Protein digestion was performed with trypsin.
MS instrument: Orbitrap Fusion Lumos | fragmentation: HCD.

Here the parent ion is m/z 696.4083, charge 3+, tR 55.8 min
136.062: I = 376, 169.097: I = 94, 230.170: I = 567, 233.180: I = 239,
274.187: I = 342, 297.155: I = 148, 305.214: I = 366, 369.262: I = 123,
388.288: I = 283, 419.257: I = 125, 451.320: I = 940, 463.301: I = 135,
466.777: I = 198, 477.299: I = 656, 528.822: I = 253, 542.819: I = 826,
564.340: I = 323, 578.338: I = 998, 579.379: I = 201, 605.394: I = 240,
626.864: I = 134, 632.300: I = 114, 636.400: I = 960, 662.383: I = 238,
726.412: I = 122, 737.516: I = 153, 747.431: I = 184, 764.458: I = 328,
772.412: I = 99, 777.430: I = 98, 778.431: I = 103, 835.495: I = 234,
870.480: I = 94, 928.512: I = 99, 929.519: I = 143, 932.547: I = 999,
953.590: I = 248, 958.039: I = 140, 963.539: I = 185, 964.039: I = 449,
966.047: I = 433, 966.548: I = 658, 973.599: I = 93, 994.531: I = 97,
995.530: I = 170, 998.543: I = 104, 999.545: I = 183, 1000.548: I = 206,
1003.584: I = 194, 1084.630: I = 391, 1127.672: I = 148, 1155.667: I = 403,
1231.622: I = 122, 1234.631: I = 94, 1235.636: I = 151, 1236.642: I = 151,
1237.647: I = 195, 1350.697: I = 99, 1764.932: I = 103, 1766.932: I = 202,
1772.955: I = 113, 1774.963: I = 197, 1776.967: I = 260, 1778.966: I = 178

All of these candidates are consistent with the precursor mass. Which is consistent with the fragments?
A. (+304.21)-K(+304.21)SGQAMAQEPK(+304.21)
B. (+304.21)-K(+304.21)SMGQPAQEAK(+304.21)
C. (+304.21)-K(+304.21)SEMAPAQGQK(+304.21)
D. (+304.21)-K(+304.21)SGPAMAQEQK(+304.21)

C fits best. Matched b and y ions stand at 4 for A, 4 for B, 20 for C and 5 for D.

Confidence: very strong
Fragment ions: int(AP) (169.097) | int(PAQ) (297.155) | whole tag (305.214) | b1^2 (369.262) | y1 (451.320) | y6^2 (466.777) | b3^2 (477.299) | b4^2 (542.819) | b5^2 (578.338) | y2 (579.379) | b6^2 (626.864) | y3 (636.400) | b7^2 (662.383) | b8^2 (726.412) | b1 (737.516) | y4-17 (747.431) | y4 (764.458) | y5 (835.495) | y6 (932.547) | b3 (953.590) | y7 (1003.584) | b4 (1084.630) | a5 (1127.672) | b5 (1155.667) | y10 (1350.697)